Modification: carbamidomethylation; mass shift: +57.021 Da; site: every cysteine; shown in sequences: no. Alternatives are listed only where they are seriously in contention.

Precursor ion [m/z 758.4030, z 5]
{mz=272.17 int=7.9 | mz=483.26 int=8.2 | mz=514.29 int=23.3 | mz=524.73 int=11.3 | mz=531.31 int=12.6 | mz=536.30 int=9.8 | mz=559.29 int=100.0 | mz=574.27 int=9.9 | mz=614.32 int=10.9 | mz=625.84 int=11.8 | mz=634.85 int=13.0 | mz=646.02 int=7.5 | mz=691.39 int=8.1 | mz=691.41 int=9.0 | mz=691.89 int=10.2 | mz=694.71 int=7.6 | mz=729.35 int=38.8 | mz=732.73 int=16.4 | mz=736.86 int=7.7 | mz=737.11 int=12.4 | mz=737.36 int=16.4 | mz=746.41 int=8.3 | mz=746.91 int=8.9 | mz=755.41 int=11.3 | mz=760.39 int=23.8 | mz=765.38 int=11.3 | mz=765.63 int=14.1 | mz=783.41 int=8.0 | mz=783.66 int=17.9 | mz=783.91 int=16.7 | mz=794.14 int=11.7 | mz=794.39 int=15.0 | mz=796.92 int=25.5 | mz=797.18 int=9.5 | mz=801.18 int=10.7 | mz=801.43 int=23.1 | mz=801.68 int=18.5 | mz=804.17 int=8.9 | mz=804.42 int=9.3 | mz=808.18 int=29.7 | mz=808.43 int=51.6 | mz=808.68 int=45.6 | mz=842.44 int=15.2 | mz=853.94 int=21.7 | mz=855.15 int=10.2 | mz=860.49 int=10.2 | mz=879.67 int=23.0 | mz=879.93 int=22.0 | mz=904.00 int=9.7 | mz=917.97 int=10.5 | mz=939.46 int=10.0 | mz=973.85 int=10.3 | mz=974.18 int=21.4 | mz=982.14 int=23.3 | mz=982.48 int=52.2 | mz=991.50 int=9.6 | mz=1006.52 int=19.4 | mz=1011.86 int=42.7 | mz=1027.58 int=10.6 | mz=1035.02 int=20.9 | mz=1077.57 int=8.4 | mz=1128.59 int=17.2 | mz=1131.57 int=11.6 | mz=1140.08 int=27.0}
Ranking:
#1 RPLHPALNQPGSLQPLSFQNPVYHLNNPVPAM[Oxidation]PK: probable
Monoisotopic mass: 3786.9781 Da | Intensity explained: 44% | Backbone bonds with an ion: 13 of 33 | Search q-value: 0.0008 | Source protein: RAS protein activator like 2 (Rasal2, E9PW37) | Position in protein: 911-944 | Organism: Mus musculus | Residues whose order the peaks leave open: R1-Q9, P10-S12, P21-N26, P28-V29, P30-K34
Marked peaks: 483.26 internal-PGSLQ, 514.29 b9^2, 536.30 b15^3, 559.29 y5, 625.84 b12-H2O^2, 634.85 b12^2, 691.39 b13^2, 691.41 y7-CH4SO, 691.89 b13^2 iso1, 694.71 b19^3, 732.73 b20^3, 746.41 b14-H2O^2, 746.91 b14-NH3^2, 755.41 y7, 760.39 y20^3, 796.92 y14^2, 853.94 y15^2, 860.49 b16^2, 904.00 b17^2, 917.97 y16^2, 973.85 b26^3, 974.18 b26^3 iso1, 991.50 y17^2, 1011.86 b27^3, 1027.58 b9, 1035.02 y18^2, 1131.57 y20-NH3^2, 1140.08 y20^2

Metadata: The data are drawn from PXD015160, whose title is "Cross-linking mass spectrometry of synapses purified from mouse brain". Sample species: Mus musculus. The sample: material: hippocampal synaptosomes; treatment: DSSO cross-linking. Cleaved with trypsin. Instrument used: LTQ Orbitrap. Fragmentation used: CID.